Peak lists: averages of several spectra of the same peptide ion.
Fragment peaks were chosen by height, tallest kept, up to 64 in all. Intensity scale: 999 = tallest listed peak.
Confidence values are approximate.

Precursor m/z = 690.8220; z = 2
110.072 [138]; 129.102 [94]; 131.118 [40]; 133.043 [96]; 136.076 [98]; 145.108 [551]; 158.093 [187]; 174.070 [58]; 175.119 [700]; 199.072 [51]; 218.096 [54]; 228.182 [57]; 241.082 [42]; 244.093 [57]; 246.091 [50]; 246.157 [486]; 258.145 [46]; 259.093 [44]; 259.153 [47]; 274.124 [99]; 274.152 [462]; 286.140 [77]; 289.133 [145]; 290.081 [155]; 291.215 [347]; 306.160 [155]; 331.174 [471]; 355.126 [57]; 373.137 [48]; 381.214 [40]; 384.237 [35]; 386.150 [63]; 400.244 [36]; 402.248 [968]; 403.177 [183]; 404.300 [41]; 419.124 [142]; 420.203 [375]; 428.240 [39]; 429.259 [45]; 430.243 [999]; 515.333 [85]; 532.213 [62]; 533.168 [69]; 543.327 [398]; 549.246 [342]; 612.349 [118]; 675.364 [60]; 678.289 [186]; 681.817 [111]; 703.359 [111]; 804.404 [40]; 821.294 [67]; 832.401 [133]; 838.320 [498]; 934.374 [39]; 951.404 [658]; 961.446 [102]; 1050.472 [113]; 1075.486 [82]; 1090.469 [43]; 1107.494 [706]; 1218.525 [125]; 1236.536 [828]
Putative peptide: (+144.10)-EGVLC(+57.02)EENMR (0.99)
Formula: C52[13C]3H93N16[15N]O20S2; Calculated monoisotopic mass: 1379.6295 Da; Order not fixed by the main ion series: none
Ion assignments:
b3 430.243
a3 402.248
y9 1107.494
y1 175.119
y7 951.404
intact tag 145.108
y6 838.320
a1 246.157
b2 331.174
b1 274.152
b4 543.327
y3 420.203
y4 549.246
y1-17 158.093
y5 678.289
y3-17 403.177
y2 306.160
internal C(+57.02)E 290.081
y2-17 289.133
internal C(+57.02)EE 419.124
b6 832.401
y8 1050.472
b5 703.359
precursor-18^2 681.817
b7 961.446
internal LC(+57.02) 274.124
immonium C(cam) 133.043
a4 515.333
b8 1075.486
internal C(+57.02)EEN 533.168
y6-17 821.294
internal LC(+57.02)EE 532.213
a5 675.364
internal EN 244.093
internal EEN-18 355.126
internal NM-28 218.096
internal NM 246.091
internal EEN 373.137
internal EE 259.093
y9-17 1090.469
internal EE-18 241.082
a6 804.404
y7-17 934.374

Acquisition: Sample: Plasmodium falciparum. Which fragmentation method? HCD.